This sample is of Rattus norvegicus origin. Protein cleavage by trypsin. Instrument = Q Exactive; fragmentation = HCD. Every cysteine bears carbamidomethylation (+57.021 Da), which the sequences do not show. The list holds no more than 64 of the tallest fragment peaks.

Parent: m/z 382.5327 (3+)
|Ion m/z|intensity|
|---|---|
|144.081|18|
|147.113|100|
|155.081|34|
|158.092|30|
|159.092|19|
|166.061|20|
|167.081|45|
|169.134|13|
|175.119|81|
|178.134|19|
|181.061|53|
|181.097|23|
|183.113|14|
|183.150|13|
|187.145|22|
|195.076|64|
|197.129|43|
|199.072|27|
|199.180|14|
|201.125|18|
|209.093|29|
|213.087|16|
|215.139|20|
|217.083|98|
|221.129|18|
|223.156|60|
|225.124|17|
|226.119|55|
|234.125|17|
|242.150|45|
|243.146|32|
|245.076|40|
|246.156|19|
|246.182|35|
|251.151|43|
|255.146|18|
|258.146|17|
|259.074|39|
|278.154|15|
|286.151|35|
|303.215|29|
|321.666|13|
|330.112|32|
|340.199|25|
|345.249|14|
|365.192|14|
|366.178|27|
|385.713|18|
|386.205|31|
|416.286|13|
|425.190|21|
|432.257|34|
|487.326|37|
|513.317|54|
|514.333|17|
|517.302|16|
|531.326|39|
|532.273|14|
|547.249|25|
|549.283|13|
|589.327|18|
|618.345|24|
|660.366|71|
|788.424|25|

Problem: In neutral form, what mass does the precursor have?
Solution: Applying (m/z − 1.00728) × 3 yields 1144.576 Da.

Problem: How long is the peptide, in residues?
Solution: 9 residues.

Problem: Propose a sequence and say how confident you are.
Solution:
  DEIQEVERK, 99%

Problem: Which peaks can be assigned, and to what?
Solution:
147.113	y1
217.083	a2
245.076	b2
303.215	y2
385.713	y6-H2O++
386.205	y6-NH3++
432.257	y3
513.317	y4-H2O
531.326	y4
660.366	y5
788.424	y6

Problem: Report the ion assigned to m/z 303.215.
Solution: m/z 303.215 = y2; the last 2 residues (RK), charge 1+.